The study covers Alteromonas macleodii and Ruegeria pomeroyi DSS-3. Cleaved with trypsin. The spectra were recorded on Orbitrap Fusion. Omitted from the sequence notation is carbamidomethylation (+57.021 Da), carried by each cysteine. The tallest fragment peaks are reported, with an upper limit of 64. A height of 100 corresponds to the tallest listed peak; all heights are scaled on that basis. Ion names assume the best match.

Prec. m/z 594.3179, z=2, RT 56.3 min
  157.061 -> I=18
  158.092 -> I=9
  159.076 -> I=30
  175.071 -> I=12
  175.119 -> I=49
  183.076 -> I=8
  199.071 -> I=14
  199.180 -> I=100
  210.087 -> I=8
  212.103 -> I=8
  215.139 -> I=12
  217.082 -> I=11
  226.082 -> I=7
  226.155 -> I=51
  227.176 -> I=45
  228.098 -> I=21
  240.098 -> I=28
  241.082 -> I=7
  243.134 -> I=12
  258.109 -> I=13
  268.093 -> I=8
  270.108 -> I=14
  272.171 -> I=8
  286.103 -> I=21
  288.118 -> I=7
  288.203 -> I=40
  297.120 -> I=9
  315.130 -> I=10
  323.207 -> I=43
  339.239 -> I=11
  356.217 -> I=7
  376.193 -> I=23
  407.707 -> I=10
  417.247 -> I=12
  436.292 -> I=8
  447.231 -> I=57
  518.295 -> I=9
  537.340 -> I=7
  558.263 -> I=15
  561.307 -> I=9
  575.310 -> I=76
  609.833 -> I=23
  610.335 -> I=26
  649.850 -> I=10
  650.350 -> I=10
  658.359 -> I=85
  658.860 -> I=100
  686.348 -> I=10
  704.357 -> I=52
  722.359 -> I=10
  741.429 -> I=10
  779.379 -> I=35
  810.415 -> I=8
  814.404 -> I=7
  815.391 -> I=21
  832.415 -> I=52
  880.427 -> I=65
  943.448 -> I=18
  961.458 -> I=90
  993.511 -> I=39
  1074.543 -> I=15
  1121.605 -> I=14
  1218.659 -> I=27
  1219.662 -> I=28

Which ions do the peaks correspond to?
175.119: y(1) +R
288.203: y(2) +I
417.247: y(3) +E
518.295: y(4) +T
575.310: y(5) +G
704.357: y(6) +E
832.415: y(7) +Q
961.458: y(8) +E
1074.543: y(9) +L
227.176: b(2) +LL
356.217: b(3) +E
158.092: y(1)-17
686.348: y(6)-18
814.404: y(7)-18
815.391: y(7)-17
407.707: y(7)-18^2
943.448: y(8)-18
199.180: a(2)
270.108: EGT-18 internal
288.118: EGT internal
297.120: QEG-18 internal
315.130: QEG internal

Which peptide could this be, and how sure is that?
LLEQEGTEIR (prob. 99%)
Another precursor seems to contribute: ASSSEPPKITGFQASNR [z=3] - b(2) 159.076, y(3) 376.193, y(4) 447.231, y(6) 722.359, y(7) 779.379, y(8) 880.427, y(9) 993.511, y(10) 1121.605, y(11) 1218.659